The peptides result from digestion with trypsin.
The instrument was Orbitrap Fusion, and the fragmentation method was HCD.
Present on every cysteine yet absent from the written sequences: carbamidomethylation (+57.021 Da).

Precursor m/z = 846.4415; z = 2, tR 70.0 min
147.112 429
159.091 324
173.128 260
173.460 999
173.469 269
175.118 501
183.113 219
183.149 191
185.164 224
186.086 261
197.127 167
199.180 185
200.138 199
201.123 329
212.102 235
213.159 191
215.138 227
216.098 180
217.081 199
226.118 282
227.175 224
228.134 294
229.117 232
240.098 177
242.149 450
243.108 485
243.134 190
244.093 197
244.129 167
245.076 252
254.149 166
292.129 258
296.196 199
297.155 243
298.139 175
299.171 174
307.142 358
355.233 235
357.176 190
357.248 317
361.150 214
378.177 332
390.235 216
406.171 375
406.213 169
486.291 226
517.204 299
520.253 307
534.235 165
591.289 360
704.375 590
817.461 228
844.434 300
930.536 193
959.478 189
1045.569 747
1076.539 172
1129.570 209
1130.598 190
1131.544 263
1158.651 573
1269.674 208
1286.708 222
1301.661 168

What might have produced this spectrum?
AGNYQIDLLLANVCK (0.99)

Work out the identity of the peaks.
y1 (147.112), y2 (307.142), y3 (406.213), y4 (520.253), y5 (591.289), y6 (704.375), y7 (817.461), y8 (930.536), y9 (1045.569), y10 (1158.651), y11 (1286.708), b3 (243.108), b4 (406.171), b5 (534.235), y11-NH3 (1269.674), b5-NH3 (517.204), a4 (378.177), int(LAN) (299.171), int(QID) (357.176)

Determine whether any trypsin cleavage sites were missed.
None.

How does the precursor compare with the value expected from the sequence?
A theoretical m/z of 846.4429 puts the error at -1.7 ppm.